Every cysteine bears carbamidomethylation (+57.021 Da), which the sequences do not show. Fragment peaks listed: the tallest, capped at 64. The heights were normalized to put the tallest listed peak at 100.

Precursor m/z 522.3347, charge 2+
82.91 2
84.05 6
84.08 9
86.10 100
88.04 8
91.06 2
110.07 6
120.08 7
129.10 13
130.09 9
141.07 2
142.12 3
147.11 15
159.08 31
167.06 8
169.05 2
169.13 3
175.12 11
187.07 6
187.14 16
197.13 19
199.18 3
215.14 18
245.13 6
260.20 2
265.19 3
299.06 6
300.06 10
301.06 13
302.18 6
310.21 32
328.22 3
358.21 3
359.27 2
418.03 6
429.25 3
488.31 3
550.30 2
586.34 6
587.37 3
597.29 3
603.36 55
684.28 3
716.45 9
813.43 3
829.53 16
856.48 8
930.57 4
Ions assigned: 175.12 = y1 +R | 603.36 = y5 | 302.18 = y5++ | 716.45 = y6 +L | 829.53 = y7 +L | 930.57 = y8 +T | 215.14 = b2 +LT | 328.22 = b3 +L | 586.34 = y5-NH3 | 197.13 = b2-H2O | 310.21 = b3-H2O | 187.14 = a2 | 245.13 = int(PF) | 358.21 = int(LPF) | 86.10 = imm(L/I) | 120.08 = imm(F)
Suggested sequence: LTLLPFIAR (almost certain)
Calculated mass: 1042.6539 Da
Error: +0.9 ppm
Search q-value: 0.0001
Species: Paracoccus denitrificans
Neutral mass: 1042.655 Da
Order not fixed by the main ion series: P5-A8

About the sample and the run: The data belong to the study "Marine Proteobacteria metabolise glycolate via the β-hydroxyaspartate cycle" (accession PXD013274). Source species: Paracoccus denitrificans PD1222. Mid-exponential cells in minimal medium with succinate or glycolate; SDS lysis with heat and sonication, TCEP reduction, iodoacetamide alkylation, SP3 cleanup, trypsin digestion, C18 desalting; LC-MS/MS on Q Exactive. Sample details: strain: PD1222; material: cells; time: mid-exponential phase; extract: SDS lysate, tryptic peptides (SP3). The proteins underwent trypsin digestion. MS instrument: Q Exactive.